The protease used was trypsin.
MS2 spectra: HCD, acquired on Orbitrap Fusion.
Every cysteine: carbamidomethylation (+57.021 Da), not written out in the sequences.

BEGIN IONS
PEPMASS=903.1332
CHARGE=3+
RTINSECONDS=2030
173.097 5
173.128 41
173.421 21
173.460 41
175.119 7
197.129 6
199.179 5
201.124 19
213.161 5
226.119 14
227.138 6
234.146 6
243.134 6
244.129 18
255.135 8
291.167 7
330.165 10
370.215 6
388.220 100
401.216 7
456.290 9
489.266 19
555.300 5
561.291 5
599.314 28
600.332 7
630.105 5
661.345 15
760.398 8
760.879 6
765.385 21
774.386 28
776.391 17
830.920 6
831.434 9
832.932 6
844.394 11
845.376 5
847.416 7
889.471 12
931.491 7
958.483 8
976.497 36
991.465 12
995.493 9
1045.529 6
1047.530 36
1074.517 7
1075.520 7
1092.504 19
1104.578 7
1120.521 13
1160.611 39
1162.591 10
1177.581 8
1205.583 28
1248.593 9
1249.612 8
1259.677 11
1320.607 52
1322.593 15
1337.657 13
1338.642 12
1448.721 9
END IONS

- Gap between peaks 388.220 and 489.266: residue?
  The gap amounts to 101.046; the matching residue is threonine (T) at residue mass 101.048.

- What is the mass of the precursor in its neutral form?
  In daltons, 2706.378, from (m/z − 1.00728) × 3.

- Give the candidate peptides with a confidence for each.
  SIEAGDRDFTLDKVLASLDTATPGSK [0.99]

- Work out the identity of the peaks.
  m/z 173.128: a2
m/z 201.124: b2
m/z 213.161: int(VL)
m/z 234.146: y2
m/z 243.134: int(IE)
m/z 244.129: int(DK)
m/z 291.167: y3
m/z 330.165: b3
m/z 370.215: y4-H2O
m/z 388.220: y4
m/z 489.266: y5
m/z 661.345: y7
m/z 765.385: b14-H2O 2+
m/z 774.386: b14 2+
m/z 776.391: y8
m/z 830.920: b15 2+
m/z 844.394: b8
m/z 889.471: y9
m/z 958.483: y10-H2O
m/z 976.497: y10
m/z 991.465: b9
m/z 1047.530: y11
m/z 1092.504: b10
m/z 1160.611: y12
m/z 1177.581: a11
m/z 1205.583: b11
m/z 1259.677: y13
m/z 1320.607: b12
m/z 1448.721: b13

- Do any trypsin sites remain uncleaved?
  Missed cleavages: 2; C-terminal to R7 and K13.

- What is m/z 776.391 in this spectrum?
  m/z 776.391 is identified as y8, representing the last 8 residues (DTATPGSK), charge 1+.

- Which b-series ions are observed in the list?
  b2, b3, b8, b9, b10, b11, b12, b13, b14 and b15.